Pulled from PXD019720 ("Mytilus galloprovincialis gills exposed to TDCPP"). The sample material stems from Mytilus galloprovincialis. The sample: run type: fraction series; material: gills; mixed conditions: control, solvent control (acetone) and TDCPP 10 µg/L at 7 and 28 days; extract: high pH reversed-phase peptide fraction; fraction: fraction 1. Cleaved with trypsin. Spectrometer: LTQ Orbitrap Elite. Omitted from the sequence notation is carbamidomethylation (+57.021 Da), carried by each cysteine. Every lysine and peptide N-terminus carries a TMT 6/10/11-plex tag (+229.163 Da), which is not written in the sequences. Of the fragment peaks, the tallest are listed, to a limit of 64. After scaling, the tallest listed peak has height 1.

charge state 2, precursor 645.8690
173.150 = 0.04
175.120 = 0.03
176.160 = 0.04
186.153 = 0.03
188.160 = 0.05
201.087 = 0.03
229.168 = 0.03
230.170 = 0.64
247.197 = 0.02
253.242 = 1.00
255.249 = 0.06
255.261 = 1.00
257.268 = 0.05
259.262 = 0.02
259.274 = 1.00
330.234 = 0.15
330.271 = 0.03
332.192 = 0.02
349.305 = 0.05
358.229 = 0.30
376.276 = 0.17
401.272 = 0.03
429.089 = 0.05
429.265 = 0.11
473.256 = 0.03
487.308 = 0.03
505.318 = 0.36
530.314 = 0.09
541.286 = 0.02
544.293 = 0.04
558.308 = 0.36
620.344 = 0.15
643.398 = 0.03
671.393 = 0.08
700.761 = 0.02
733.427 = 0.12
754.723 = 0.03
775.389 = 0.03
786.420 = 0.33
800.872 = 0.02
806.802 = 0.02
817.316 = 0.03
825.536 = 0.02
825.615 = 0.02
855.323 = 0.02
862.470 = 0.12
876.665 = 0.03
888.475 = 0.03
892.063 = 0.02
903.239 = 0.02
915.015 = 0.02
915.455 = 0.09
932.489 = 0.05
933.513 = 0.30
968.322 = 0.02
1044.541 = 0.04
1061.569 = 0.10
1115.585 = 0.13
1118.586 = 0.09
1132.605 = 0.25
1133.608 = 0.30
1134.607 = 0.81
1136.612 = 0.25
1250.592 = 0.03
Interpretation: QAEIDEK
P(correct): 0.99
Runners-up: nothing close
Modifications: only the fixed ones
Chemical formula: C50[13C]8H97N11[15N]2O19
Precursor error: +0.1 ppm
Intensity explained: 37%
Cleavages seen: 6 of 6
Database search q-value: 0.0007
From protein: Trichohyalin-plectin-homology domain-containing protein (MGAL_10B032297, A0A8B6CA14)
Position in protein: 67-73
Order taken from the database: none
Interpreted peaks:
* 376.276 = y1
* 505.318 = y2
* 620.344 = y3
* 733.427 = y4
* 862.470 = y5
* 933.513 = y6
* 358.229 = b1
* 429.265 = b2
* 558.308 = b3
* 671.393 = b4
* 786.420 = b5
* 915.455 = b6
* 487.308 = y2-18
* 541.286 = b3-17
* 330.234 = a1
* 401.272 = a2
* 530.314 = a3
* 643.398 = a4
* 230.170 = cleaved tag